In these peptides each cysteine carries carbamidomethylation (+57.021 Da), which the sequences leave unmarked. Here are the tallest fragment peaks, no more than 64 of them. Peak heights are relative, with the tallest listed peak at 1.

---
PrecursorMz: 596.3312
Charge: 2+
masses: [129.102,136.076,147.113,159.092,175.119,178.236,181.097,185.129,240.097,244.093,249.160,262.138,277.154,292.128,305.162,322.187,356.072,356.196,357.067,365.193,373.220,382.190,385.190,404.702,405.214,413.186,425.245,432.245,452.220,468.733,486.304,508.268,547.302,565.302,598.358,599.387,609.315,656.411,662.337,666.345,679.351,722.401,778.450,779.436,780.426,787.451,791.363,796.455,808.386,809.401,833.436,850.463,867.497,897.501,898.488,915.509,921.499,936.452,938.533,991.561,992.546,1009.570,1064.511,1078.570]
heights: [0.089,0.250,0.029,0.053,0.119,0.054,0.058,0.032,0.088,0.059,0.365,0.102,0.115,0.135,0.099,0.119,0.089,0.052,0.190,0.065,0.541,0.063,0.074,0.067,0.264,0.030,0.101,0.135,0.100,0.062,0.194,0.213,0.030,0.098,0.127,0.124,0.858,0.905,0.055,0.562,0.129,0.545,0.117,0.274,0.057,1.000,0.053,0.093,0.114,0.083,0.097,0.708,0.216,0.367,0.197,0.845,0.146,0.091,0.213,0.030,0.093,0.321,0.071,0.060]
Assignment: LYQMGLIPTR, probability 99%
Molecular formula: C54H90N14O14S
Theoretical neutral mass: 1190.6482 Da
Error: -0.3 ppm
Intensity explained: 44%
Bond coverage: 8 of 9
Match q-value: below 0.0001
Observed mass: 1190.648 Da
Matched peaks: 175.12 [y1+ +R], 373.22 [y3+ +PT], 486.30 [y4+ +I], 599.39 [y5+ +L], 656.41 [y6+ +G], 787.45 [y7+ +M], 915.51 [y8+ +Q], 1078.57 [y9+ +Y], 277.15 [b2+ +LY], 405.21 [b3+ +Q], 356.20 [y3-NH3+], 897.50 [y8-H2O+], 898.49 [b8-H2O+], 249.16 [a2+], 292.13 [int YQ], 136.08 [Y immonium]

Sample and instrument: Organisms in this study: Spodoptera frugiperda and Trichoplusia ni. Recorded for this sample: strain: High Five; material: cells; extract: tryptic peptides, high pH reversed-phase prefractionated; method: MaxQuant Andromeda peak list, HCD FTMS. Peptides were generated by digestion with trypsin. Multiply charged fragments may be listed at their singly charged m/z, since the data were charge-deconvoluted.